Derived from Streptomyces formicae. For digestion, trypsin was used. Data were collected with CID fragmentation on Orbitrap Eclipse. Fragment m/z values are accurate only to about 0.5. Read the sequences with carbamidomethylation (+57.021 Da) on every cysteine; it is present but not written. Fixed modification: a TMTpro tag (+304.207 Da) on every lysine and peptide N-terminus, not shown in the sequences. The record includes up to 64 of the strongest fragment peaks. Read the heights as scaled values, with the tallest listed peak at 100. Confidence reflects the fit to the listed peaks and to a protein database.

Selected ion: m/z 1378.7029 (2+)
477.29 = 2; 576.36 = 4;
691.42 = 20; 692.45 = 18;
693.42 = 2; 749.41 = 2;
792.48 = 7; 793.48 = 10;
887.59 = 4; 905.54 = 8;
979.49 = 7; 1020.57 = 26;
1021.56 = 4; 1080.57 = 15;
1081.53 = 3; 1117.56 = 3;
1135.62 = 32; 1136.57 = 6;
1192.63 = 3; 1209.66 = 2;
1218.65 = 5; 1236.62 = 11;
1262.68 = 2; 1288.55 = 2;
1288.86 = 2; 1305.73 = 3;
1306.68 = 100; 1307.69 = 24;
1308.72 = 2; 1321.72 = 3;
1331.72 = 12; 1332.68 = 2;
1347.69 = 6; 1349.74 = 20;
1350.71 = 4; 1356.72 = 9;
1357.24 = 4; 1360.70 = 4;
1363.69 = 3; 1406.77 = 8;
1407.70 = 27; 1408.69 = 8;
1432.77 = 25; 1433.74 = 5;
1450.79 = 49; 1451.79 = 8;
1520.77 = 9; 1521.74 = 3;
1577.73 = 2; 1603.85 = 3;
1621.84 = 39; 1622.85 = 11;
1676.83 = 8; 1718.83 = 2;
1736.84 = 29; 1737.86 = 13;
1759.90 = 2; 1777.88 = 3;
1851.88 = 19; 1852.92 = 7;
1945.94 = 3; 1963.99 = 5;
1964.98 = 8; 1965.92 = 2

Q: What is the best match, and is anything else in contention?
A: ATVDTIDDTLTPETWTPYVTGR
Certainty: almost certain, 99%

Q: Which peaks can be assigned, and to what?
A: 793.48 y7 | 979.49 y8 | 1080.57 y9 | 1209.66 y10 | 1306.68 y11 | 1407.70 y12 | 1520.77 y13 | 1621.84 y14 | 1736.84 y15 | 1851.88 y16 | 1964.98 y17 | 477.29 b2 | 576.36 b3 | 691.42 b4 | 792.48 b5 | 905.54 b6 | 1020.57 b7 | 1135.62 b8 | 1236.62 b9 | 1349.74 b10 | 1450.79 b11 | 1676.83 b13 | 1777.88 b14 | 1963.99 b15 | 1192.63 y10-NH3 | 1603.85 y14-H2O | 1718.83 y15-H2O | 887.59 b6-H2O | 1117.56 b8-H2O | 1218.65 b9-H2O | 1331.72 b10-H2O | 1432.77 b11-H2O | 1759.90 b14-H2O | 1945.94 b15-H2O | 1321.72 a10 | 1021.56 b7 iso1 | 1081.53 y9 iso1 | 1136.57 b8 iso1 | 1307.69 y11 iso1 | 1350.71 b10 iso1 | 1408.69 y12 iso1 | 1433.74 b11-H2O iso1 | 1451.79 b11 iso1 | 1521.74 y13 iso1 | 1622.85 y14 iso1 | 1737.86 y15 iso1 | 1852.92 y16 iso1 | 1965.92 y17 iso1

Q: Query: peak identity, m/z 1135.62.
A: What appears at m/z 1135.62 is b8, namely the first 8 residues (ATVDTIDD), charge 1+.

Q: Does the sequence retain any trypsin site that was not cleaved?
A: There are none.

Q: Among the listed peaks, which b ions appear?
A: b2, b3, b4, b5, b6, b7, b8, b9, b10, b11, b13, b14 and b15.